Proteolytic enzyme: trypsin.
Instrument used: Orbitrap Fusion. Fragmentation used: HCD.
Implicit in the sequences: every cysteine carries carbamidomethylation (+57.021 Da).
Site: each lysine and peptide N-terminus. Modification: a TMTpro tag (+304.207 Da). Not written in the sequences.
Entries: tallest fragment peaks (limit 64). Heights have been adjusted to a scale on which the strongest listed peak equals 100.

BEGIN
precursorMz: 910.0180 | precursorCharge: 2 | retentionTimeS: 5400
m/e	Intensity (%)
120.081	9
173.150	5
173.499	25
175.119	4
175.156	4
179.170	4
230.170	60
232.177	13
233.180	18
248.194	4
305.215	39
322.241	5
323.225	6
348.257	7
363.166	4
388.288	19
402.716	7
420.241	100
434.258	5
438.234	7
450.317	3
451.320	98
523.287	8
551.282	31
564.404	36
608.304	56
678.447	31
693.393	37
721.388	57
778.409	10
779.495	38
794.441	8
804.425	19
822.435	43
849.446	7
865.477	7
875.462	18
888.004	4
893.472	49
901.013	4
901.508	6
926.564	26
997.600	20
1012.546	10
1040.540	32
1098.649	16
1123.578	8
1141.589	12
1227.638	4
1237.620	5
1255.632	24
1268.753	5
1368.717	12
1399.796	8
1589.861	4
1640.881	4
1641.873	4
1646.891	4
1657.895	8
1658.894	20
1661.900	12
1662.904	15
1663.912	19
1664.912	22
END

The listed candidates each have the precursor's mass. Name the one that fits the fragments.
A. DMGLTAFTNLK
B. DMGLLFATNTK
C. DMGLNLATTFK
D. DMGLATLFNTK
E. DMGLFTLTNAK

A, namely DMGLTAFTNLK. Per candidate, the matched b and y ions number 19 for A, 9 for B, 9 for C, 11 for D and 9 for E.

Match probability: 0.99
Peaks accounted for:
- F immonium, 120.081
- cleaved tag, 305.215
- int FTN, 363.166
- b_1, 420.241
- y_1, 451.320
- a_2, 523.287
- b_2, 551.282
- y_2, 564.404
- b_3, 608.304
- y_3, 678.447
- a_4, 693.393
- b_4, 721.388
- y_4, 779.495
- a_5, 794.441
- b_5-H2O, 804.425
- b_5, 822.435
- a_6, 865.477
- b_6-H2O, 875.462
- b_6, 893.472
- p-H2O++, 901.013
- p-NH3++, 901.508
- y_5, 926.564
- y_6, 997.600
- a_7, 1012.546
- b_7, 1040.540
- y_7, 1098.649
- b_8-H2O, 1123.578
- b_8, 1141.589
- a_9, 1227.638
- b_9-H2O, 1237.620
- b_9, 1255.632
- y_9, 1268.753
- b_10, 1368.717
- y_10, 1399.796